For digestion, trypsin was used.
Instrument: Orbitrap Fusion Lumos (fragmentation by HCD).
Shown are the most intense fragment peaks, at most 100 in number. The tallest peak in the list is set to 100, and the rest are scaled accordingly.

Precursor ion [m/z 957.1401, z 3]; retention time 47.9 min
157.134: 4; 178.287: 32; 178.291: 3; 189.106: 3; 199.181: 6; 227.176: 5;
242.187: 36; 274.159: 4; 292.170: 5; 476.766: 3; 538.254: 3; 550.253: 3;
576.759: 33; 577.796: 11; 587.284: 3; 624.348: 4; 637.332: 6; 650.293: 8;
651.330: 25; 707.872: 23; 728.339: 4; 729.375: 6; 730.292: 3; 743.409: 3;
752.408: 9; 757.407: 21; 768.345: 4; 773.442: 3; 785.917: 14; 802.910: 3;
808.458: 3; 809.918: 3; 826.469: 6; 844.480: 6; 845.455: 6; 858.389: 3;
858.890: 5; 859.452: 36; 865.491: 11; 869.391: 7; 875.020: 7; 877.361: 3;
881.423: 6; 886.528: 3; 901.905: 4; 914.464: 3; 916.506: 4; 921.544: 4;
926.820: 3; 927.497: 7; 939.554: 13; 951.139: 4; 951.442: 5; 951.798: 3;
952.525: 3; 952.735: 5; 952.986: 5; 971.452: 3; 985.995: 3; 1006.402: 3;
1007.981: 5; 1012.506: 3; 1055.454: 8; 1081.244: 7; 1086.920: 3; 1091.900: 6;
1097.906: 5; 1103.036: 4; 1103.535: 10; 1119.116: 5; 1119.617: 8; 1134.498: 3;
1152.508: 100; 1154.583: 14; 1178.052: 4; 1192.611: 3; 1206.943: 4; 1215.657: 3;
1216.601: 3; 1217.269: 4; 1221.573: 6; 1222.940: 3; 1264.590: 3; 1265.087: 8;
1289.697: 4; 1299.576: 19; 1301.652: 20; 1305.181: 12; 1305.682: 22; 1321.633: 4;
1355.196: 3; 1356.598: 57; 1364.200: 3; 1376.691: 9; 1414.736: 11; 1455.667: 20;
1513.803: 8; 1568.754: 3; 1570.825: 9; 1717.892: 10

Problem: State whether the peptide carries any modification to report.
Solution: No, none to report.

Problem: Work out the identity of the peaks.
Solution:
538.254,y4
768.345,y6
869.391,y7
1055.454,y9
1152.508,y10
576.759,y10^2
1299.576,y11
650.293,y11^2
1356.598,y12
1455.667,y13
728.339,y13^2
1568.754,y14
624.348,b6
752.408,b7
865.491,b8
952.525,b9
476.766,b9^2
1154.583,b11
577.796,b11^2
1301.652,b12
651.330,b12^2
1414.736,b13
707.872,b13^2
1513.803,b14
757.407,b14^2
1570.825,b15
785.917,b15^2
1717.892,b16
859.452,b16^2
1134.498,y10-18
951.139,parent-18^3

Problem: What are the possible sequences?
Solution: AARPDIQISSDFIVGFPGETTEDFEK
Chance of being right: 99%

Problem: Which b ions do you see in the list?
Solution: b6, b7, b8, b9, b11, b12, b13, b14, b15 and b16.